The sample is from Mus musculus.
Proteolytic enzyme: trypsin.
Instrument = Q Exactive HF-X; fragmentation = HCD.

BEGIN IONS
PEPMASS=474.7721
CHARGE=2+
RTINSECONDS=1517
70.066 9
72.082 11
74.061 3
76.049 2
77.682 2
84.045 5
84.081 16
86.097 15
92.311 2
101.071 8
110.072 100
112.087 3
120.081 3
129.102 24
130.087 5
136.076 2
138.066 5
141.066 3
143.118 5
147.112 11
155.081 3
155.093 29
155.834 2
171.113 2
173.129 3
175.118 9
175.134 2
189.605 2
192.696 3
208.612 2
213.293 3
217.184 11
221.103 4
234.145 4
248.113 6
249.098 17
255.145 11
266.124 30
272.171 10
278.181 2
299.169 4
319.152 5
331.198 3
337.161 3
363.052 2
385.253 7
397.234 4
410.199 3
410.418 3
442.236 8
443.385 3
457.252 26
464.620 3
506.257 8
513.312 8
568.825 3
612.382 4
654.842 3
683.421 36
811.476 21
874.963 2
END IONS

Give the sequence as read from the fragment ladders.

The neutral mass calculated from the precursor m/z 474.7721 and charge 2+ is 947.530 Da.

y-ion ladder, read starting at the C-terminus, from H2O plus a proton (19.018):
y1 175.118: +156.100 = R
y2 272.171: +97.053 = P
y3 385.253: +113.082 = L/I
y4 513.312: +128.059 = Q
y5 612.382: +99.070 = V
y6 683.421: +71.039 = A
y7 811.476: +128.055 = Q
MH+ - last y ion: 137.06 = H

b ladder from the N-terminus, baseline proton = 1.007:
b2 266.124: +265.117 = a gap that could be H + Q
b3 337.161: +71.037 = A

Assigned peptide HQAVQLPR, theoretical mass 947.530 Da. The ladders do not distinguish L from I.

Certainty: confident, 99%
What each peak is:
110.072 → H immonium
683.421 → y6+
266.124 → b2+
811.476 → y7+
249.098 → b2-NH3+
86.097 → L/I immonium
255.145 → y2-NH3+
72.082 → V immonium
272.171 → y2+
175.118 → y1+
70.066 → P immonium
101.071 → Q immonium
513.312 → y4+
385.253 → y3+
248.113 → b2-H2O+
319.152 → b3-H2O+
84.045 → Q-NH3 immonium
143.118 → int(AV-CO)
299.169 → int(QAV)
612.382 → y5+
112.087 → R-NH3 immonium
337.161 → b3+
171.113 → int(AV)